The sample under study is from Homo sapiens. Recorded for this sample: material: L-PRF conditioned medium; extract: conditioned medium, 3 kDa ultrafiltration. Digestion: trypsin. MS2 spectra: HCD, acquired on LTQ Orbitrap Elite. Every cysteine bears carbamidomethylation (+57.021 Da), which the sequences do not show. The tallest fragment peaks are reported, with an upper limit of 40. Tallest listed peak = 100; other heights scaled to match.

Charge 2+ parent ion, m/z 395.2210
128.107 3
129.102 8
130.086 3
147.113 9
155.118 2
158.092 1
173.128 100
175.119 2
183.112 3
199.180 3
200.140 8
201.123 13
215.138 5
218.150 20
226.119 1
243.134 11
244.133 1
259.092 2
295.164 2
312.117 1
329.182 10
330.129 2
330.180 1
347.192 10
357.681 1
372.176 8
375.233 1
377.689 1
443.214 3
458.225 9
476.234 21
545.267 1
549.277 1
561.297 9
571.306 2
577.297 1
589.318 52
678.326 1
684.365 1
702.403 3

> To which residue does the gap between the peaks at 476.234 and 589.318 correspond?
Difference 113.084, in line with leucine or isoleucine (L/I) (residue mass 113.084).

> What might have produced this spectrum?
SLIEEAK [high, 99%]

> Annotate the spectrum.
y1-H2O 129.102
y1-NH3 130.086
y1 147.113
a2 173.128
b2-H2O 183.112
y2-H2O 200.140
b2 201.123
internal-IE-CO 215.138
y2 218.150
internal-IE 243.134
internal-EE 259.092
y5++ 295.164
internal-EEA-H2O 312.117
y3-H2O 329.182
internal-EEA 330.129
y3 347.192
internal-IEE 372.176
internal-IEEA 443.214
y4-H2O 458.225
y4 476.234
y5-H2O 571.306
y5 589.318
y6 702.403